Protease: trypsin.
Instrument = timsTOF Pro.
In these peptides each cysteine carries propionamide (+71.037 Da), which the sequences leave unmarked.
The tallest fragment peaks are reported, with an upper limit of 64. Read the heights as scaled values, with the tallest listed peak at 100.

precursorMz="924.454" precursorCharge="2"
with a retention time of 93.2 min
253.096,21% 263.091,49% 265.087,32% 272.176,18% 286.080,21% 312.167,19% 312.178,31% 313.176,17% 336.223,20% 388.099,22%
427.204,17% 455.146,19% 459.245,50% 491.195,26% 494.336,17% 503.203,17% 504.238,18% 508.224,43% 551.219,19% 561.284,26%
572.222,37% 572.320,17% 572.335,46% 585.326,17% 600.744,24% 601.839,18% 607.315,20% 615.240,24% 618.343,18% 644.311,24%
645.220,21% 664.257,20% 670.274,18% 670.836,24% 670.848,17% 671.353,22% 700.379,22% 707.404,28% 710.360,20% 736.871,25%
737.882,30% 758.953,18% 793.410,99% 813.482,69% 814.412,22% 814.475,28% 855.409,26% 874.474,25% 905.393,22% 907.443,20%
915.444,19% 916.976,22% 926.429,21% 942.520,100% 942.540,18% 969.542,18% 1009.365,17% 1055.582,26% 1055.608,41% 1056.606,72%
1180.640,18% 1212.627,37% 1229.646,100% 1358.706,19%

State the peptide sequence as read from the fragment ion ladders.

Precursor at m/z 924.454 and 2+, hence neutral mass 1846.893 Da.

y series, C-terminal residue first, counted from water plus a proton (19.018):
y2 312.178: +293.160 = maybe H + R; order not shown
y3 459.245: +147.067 = F
y4 572.335: +113.090 = L/I
y5 700.379: +128.044 = Q
y6 813.482: +113.103 = L/I
y7 942.520: +129.038 = E
y8 1055.608: +113.088 = L/I
y9 1229.646: +174.038 = C(+71.04)
Spacing between the final y ion and MH+: 618.25 = a stretch of undetermined residues

The b series is read from the N-terminus and starts from a proton (1.007):
b2 263.091: +262.084 = maybe D + F, or M + M; order not shown
b4 491.195: +228.104 = maybe D + L/I, or E + V, or M + P, or N + N; order not shown

Between the cleavages of b 491.195 and y 1229.646, by the precursor mass: 128.07 = Q

What the steps support is <gap 262.084><gap 228.104>QCLELQLF<gap 293.160>; they leave the rest open. L stands for leucine or isoleucine, which have the same mass.

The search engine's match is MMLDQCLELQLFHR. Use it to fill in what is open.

- MM: calculated 262.081, observed 262.084
- LD: calculated 228.111, observed 228.104
- HR: calculated 293.160, observed 293.160
Whole peptide: calculated 1846.889 Da, measured 1846.893.

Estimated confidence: 99%
Interpreted peaks: 312.178: y2; 459.245: y3; 572.335: y4; 700.379: y5; 813.482: y6; 942.520: y7; 1055.608: y8; 1229.646: y9; 736.871: y11++; 793.410: y12++; 263.091: b2; 491.195: b4; 1212.627: y9-NH3; 670.848: y10-NH3++; 915.444: p-H2O++; 671.353: y10-NH3++ isotope